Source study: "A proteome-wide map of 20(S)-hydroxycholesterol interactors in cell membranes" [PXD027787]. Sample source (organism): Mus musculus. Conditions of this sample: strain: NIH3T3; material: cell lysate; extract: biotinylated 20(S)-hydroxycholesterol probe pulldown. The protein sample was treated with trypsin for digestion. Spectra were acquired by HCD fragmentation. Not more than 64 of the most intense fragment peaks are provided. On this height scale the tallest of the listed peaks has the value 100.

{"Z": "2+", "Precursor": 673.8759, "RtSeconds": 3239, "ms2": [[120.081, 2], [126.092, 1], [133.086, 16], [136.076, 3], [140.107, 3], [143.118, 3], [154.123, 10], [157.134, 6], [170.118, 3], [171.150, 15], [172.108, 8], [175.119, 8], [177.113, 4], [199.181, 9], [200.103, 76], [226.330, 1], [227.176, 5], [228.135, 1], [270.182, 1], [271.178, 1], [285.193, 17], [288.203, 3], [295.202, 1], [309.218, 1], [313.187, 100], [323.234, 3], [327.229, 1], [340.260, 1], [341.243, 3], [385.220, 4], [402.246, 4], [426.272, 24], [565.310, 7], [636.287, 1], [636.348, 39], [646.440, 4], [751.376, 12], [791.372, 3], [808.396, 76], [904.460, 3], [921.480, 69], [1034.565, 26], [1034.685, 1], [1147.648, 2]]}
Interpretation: (+43.01)-GVLILGDAYNLR
Probability: 90%
Modified residues: carbamylation on the N-terminus
Chemical formula: C60H99N17O18
Intensity explained: 86%
From protein: Squalene monooxygenase (Sqle, P52019)
Location: 400-411
Protein's organism: Mus musculus
Assigned peaks:
* 136.076 = immonium Y
* 172.108 = a2
* 175.119 = y1
* 199.181 = LI-CO internal
* 200.103 = b2
* 227.176 = LI internal
* 228.135 = NL internal
* 271.178 = y2-NH3
* 285.193 = a3
* 288.203 = y2
* 313.187 = b3
* 340.260 = LIL internal
* 385.220 = y3-NH3
* 402.246 = y3
* 426.272 = b4
* 565.310 = y4
* 636.348 = y5
* 751.376 = y6
* 791.372 = y7-NH3
* 808.396 = y7
* 904.460 = y8-NH3
* 921.480 = y8
* 1034.565 = y9
* 1147.648 = y10